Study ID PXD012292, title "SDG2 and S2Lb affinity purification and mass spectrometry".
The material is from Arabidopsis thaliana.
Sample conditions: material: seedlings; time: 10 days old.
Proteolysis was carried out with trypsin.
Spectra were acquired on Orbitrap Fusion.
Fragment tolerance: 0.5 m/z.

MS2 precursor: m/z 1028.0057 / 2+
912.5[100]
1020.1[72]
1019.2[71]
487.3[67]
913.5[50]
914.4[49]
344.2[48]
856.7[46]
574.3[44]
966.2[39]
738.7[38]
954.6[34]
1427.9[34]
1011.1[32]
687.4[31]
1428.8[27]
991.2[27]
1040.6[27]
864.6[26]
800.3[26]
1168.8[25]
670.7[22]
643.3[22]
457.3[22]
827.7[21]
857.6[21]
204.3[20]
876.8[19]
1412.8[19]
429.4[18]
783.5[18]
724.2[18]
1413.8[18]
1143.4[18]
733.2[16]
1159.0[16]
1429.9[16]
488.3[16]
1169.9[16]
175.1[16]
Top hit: VEDLWDEQKPQLSPNEK
Estimated confidence: 99%
Chemical formula: C90H139N23O32
Precursor error: +0.6 ppm
Bonds covered: 9 of 16
Measured neutral mass: 2053.997 Da
Residues whose order the peaks leave open: V1-D3, D6-E7, P10-Q11, P14-K17
Fragment ions: 344.2 is b3, 429.4 is a4, 457.3 is b4, 487.3 is y4, 488.3 is y4 iso1, 574.3 is y5, 643.3 is b5, 687.4 is y6, 800.3 is y13(2+), 856.7 is y14(2+), 912.5 is y8, 913.5 is y8 iso1, 1019.2 is p-18(2+), 1040.6 is y9, 1168.8 is y10, 1169.9 is y10 iso1, 1412.8 is y12, 1413.8 is y12 iso1